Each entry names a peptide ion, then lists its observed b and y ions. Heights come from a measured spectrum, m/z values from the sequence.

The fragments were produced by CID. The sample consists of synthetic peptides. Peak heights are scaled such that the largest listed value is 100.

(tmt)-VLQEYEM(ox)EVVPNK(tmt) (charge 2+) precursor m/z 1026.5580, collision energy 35
(329.2386 2%) (b_1+),
(376.2757 5%) (y_1+),
(442.3227 9%) (b_2+),
(490.3187 6%) (y_2+),
(570.3813 7%) (b_3+),
(587.3714 100%) (y_3+),
(686.4398 14%) (y_4+),
(699.4238 12%) (b_4+),
(785.5082 8%) (y_5+),
(862.4872 10%) (b_5+),
(914.5508 8%) (y_6+),
(991.5298 21%) (b_6+),
(1138.5652 5%) (b_7+),
(1190.6288 4%) (y_8+),
(1267.6078 9%) (b_8+),
(1353.6921 7%) (y_9+),
(1366.6761 23%) (b_9+),
(1465.7446 40%) (b_10+),
(1482.7347 2%) (y_10+),
(1676.8403 3%) (b_12+),
(1723.8774 4%) (y_12+)

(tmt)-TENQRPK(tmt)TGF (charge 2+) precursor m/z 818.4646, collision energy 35
(331.2179 8%) (b_1+),
(460.2605 36%) (b_2+),
(467.7872 8%) (y_6++),
(531.8165 12%) (y_7++),
(574.3034 24%) (b_3+),
(588.8380 36%) (y_8++),
(653.3593 52%) (y_9++),
(656.8905 20%) (b_7++),
(681.4133 8%) (y_4+),
(702.3620 32%) (b_4+),
(707.4144 24%) (b_8++),
(735.9251 84%) (b_9++),
(778.4661 100%) (y_5+),
(858.4631 36%) (b_5+),
(934.5671 20%) (y_6+),
(1062.6257 12%) (y_7+),
(1176.6687 32%) (y_8+),
(1305.7113 12%) (y_9+)

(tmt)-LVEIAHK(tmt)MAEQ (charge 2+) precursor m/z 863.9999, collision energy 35
(343.2543 9%) (b_1+),
(442.3227 11%) (b_2+),
(478.1966 1%) (y_4+),
(571.3653 30%) (b_3+),
(578.8209 2%) (y_8++),
(625.4053 39%) (b_7++),
(643.3422 1%) (y_9++),
(684.4493 33%) (b_4+),
(690.9255 37%) (b_8++),
(692.8765 4%) (y_10++),
(726.4441 38%) (b_9++),
(755.4865 24%) (b_5+),
(790.9654 100%) (b_10++),
(835.4545 22%) (y_5+),
(892.5453 9%) (b_6+),
(972.5134 23%) (y_6+),
(1043.5505 23%) (y_7+),
(1156.6346 16%) (y_8+),
(1249.8032 2%) (b_7+),
(1285.6772 10%) (y_9+),
(1384.7456 11%) (y_10+)

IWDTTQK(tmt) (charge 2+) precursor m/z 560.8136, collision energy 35
(300.1707 36%) (b_2+),
(353.7185 2%) (y_4++),
(376.2757 73%) (y_1+),
(411.2319 3%) (y_5++),
(415.1976 25%) (b_3+),
(504.3343 100%) (y_2+),
(516.2453 29%) (b_4+),
(605.3820 38%) (y_3+),
(617.2930 20%) (b_5+),
(706.4297 33%) (y_4+),
(745.3515 19%) (b_6+),
(821.4566 97%) (y_5+),
(1007.5359 1%) (y_6+)